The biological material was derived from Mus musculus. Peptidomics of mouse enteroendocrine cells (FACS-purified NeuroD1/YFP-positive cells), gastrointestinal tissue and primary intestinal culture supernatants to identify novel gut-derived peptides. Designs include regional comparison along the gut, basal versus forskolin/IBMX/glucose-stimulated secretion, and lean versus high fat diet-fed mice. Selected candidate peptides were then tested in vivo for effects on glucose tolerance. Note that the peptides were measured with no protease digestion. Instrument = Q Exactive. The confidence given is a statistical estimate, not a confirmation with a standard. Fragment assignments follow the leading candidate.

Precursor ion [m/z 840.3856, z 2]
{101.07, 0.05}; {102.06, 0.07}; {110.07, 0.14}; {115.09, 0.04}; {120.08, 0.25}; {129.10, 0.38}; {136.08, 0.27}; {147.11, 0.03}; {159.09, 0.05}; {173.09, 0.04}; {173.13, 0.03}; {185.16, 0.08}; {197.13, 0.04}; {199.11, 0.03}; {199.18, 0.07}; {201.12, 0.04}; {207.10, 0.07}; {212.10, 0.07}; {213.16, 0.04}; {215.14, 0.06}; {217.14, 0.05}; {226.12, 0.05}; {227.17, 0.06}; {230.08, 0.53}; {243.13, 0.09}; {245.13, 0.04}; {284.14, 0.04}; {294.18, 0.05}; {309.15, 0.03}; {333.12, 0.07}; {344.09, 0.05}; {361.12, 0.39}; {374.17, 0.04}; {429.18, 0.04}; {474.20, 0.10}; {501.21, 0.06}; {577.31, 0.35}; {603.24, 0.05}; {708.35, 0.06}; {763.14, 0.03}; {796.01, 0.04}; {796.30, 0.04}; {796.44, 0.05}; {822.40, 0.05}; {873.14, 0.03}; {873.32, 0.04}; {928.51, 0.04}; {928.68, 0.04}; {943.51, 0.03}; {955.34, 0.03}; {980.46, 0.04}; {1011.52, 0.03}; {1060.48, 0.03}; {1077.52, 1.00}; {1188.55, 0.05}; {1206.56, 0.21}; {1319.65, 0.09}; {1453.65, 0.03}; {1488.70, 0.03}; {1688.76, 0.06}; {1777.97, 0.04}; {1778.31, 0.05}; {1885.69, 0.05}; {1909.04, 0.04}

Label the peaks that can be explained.
102.06: imm(E)
120.08: imm(F)
129.10: y(1)-H2O
147.11: y(1)
159.09: imm(W)
215.14: int. LE-CO
217.14: int. ML-CO
230.08: b(2)
243.13: int. LE
245.13: int. ML
284.14: int. PW
294.18: y(2)
333.12: a(3)
344.09: b(3)-NH3
361.12: b(3)
374.17: int. MLE
474.20: b(4)
501.21: int. PSANM
577.31: y(4)
603.24: b(5)
708.35: y(5)
822.40: y(6)
980.46: y(8)
1060.48: y(9)-NH3
1077.52: y(9)
1188.55: y(10)-H2O
1206.56: y(10)
1319.65: y(11)

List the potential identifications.
DNMLEPSANMPWFK
Confidence: 0.99

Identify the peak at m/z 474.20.
m/z 474.20 represents b(4), namely the first 4 residues (DNML), charge 1+.